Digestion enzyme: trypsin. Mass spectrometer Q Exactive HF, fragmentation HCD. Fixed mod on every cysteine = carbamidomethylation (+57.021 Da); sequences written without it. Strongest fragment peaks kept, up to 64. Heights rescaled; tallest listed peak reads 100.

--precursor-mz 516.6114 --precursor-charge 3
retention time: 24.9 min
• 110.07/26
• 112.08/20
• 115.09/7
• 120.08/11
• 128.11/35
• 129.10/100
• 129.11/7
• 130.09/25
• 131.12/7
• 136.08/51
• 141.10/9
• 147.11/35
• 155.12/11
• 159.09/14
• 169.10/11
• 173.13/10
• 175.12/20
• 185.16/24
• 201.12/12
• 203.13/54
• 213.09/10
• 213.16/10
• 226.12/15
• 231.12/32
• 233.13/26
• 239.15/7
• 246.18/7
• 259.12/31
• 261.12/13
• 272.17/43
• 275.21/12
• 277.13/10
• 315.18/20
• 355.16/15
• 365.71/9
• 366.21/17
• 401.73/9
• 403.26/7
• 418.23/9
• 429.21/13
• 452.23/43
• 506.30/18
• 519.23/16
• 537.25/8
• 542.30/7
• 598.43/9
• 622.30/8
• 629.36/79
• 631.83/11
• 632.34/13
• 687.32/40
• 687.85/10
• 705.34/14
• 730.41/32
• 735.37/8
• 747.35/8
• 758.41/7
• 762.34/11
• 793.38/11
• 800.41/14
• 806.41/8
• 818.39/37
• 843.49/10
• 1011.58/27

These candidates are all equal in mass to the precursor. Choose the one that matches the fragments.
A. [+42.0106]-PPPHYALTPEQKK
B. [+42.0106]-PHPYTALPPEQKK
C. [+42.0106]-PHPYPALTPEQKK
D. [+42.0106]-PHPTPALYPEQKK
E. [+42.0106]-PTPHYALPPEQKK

Select C ([+42.0106]-PHPYPALTPEQKK). The b and y ions that match come to 9 for A, 9 for B, 13 for C, 6 for D and 5 for E.

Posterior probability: 99%
Annotated peaks:
147.11: y1 +K
275.21: y2 +K
403.26: y3 +Q
629.36: y5 +PE
315.18: y5^2
730.41: y6 +T
365.71: y6^2
843.49: y7 +L
1011.58: y9 +PA
506.30: y9^2
277.13: b2 +[+42.0106]-PH
537.25: b4 +PY
705.34: b6 +PA
129.10: y1-H2O
130.09: y1-NH3
259.12: b2-H2O
519.23: b4-H2O
687.32: b6-H2O
800.41: b7-H2O
112.08: a1
141.10: internal PA-CO
169.10: internal PA
233.13: internal PY-CO
261.12: internal PY
355.16: internal PEQ
429.21: internal PYPA
110.07: H immonium
136.08: Y immonium